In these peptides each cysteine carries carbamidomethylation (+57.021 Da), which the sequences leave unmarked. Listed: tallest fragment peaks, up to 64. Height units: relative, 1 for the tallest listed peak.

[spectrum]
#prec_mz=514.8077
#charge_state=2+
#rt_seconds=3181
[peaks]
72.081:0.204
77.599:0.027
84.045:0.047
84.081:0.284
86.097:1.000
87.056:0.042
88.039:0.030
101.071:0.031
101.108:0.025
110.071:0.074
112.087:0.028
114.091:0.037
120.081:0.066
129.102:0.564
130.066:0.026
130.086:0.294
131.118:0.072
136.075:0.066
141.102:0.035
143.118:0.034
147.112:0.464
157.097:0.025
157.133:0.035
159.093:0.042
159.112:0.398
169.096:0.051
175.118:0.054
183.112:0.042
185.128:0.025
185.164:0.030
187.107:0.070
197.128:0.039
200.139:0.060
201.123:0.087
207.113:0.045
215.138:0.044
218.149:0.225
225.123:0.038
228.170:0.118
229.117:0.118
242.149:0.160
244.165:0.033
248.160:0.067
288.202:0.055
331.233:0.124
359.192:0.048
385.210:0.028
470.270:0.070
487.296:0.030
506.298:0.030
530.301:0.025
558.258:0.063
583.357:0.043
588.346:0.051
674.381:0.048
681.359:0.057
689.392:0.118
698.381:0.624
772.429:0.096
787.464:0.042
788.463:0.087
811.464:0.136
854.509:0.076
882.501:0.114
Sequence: REAILDLAK
Confidence: 99%
Modified residues: none; Formula: C45H81N13O14; Calculated monoisotopic mass: 1027.6026 Da; Source protein: LSM complex subunit LSM7 (LSM7, P53905); Organism: Saccharomyces cerevisiae; Neutral mass: 1027.601 Da; Stretches of unproven order: R1-I4
Annotation: y1 = 147.112 | y2 = 218.149 | y3 = 331.233 | b4 = 470.270 | b5 = 583.357 | b6 = 698.381 | b7 = 811.464 | b8 = 882.501 | y1-H2O = 129.102 | y1-NH3 = 130.086 | y2-H2O = 200.139 | y2-NH3 = 201.123 | b6-NH3 = 681.359 | a8 = 854.509 | precursor-NH3^2 = 506.298 | internal AI-CO = 157.133 | internal AI = 185.128 | internal LD = 229.117 | immonium E-H2O = 84.045 | immonium K-NH3 = 84.081 | immonium L/I = 86.097 | immonium D = 88.039 | immonium K = 101.108 | immonium R-NH3 = 112.087

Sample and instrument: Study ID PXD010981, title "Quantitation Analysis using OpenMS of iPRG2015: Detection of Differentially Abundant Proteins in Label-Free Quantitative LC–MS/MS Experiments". Source species: Saccharomyces cerevisiae. Benchmark study testing how statistical analysis affects the detection of differentially abundant proteins in label-free LC-MS/MS. Four samples with a constant yeast tryptic digest background were spiked with six proteins at different known amounts, and each sample was analysed in three acquisitions. This project holds the OpenMS analysis exported to mzTab. Experimental condition: strain: S288c (ATCC 204508); material: tryptic digest of whole cells with spiked-in protein digests; spike-in mixture: sample 1. The peptides come from proteins digested with trypsin. Fragmentation: HCD; instrument: Q Exactive.